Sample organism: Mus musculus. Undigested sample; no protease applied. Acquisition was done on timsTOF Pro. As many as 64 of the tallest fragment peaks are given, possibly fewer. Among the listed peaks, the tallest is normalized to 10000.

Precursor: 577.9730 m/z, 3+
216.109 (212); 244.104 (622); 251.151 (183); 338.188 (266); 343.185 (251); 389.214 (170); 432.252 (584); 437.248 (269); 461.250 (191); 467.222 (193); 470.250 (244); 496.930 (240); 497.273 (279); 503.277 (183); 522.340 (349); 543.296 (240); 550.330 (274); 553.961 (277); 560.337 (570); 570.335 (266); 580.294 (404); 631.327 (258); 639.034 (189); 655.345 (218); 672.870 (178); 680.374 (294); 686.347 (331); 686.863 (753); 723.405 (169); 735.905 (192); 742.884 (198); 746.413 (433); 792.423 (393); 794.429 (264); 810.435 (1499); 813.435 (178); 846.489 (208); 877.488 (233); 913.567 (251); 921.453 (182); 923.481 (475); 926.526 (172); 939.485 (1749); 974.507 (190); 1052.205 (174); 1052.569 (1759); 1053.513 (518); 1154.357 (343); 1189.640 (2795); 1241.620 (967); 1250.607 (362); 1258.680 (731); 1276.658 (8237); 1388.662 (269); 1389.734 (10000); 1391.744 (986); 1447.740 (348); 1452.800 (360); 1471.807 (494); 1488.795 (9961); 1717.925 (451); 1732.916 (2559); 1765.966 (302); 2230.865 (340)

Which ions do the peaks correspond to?
y3 +KRE = 432.252, y4 +K = 560.337, y5 +Y = 723.405, y6 +S = 810.435, y7 +E = 939.485, y7++ = 470.250, y8 +L = 1052.569, y9 +H = 1189.640, y10 +S = 1276.658, y11 +L = 1389.734, y12 +V = 1488.795, b2 +GW = 244.104, b5 +VLS = 543.296, y6-H2O = 792.423, y7-H2O++ = 461.250, y11-NH3++ = 686.863, y12-NH3 = 1471.807, y12-H2O++ = 735.905, a2 = 216.109, int(VLSH) = 437.248, int(SHLE) = 467.222

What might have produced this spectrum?
GWVLSHLESYKKRE
How sure: confident, 99%
Alternative assignments: none in contention

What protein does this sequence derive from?
Cytochrome c oxidase subunit 8A, mitochondrial (Cox8a, Q64445), residues 56 to 69.

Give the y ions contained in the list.
y3, y4, y5, y6, y7, y8, y9, y10, y11 and y12.

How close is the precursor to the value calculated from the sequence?
Calc. m/z 577.9774, error -7.6 ppm.

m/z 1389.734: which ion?
The signal at m/z 1389.734 corresponds to y11, namely the last 11 residues (LSHLESYKKRE), charge 1+.